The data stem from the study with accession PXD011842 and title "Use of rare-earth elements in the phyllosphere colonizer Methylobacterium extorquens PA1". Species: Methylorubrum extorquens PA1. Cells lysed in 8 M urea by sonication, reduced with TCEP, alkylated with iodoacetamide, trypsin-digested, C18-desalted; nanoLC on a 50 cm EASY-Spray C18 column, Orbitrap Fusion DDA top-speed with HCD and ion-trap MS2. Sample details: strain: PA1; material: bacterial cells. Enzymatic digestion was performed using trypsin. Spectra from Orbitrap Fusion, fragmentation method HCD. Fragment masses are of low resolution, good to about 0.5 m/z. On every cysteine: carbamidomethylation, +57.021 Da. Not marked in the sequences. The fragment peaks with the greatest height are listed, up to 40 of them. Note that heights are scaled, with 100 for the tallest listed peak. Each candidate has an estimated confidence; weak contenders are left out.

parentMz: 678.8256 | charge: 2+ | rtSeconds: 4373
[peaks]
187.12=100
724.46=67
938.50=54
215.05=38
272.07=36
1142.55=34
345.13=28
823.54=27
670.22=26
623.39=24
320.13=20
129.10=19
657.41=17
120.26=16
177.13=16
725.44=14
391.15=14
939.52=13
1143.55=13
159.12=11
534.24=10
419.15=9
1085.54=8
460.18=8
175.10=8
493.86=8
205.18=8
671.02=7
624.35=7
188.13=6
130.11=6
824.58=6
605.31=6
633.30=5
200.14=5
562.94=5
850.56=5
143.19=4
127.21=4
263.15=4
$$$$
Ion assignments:
- imm F, 120.26
- y1, 175.10
- a2, 187.12
- b2, 215.05
- b3, 272.07
- y3, 345.13
- a4, 391.15
- b4, 419.15
- y4, 460.18
- b5, 534.24
- y10-H2O++, 562.94
- y5, 623.39
- y5 iso1, 624.35
- b6, 633.30
- y6, 724.46
- y6 iso1, 725.44
- y7, 823.54
- y7 iso1, 824.58
- y8, 938.50
- y8 iso1, 939.52
- y9, 1085.54
- y10, 1142.55
- y10 iso1, 1143.55
Best candidate: DVGFDVTYDGIR
Match confidence: 0.99
PTMs: none | Formula: C60H89N15O21 | Calculated monoisotopic mass: 1355.6357 Da | Cleavages seen: 9 of 11 | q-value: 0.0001 | Source protein: Protein meaA (KEC54_01200, A0AAX3WFR7) | Protein positions: 556-567 | Neutral mass: 1355.637 Da | Residues whose order the peaks leave open: D1-V2, G10-I11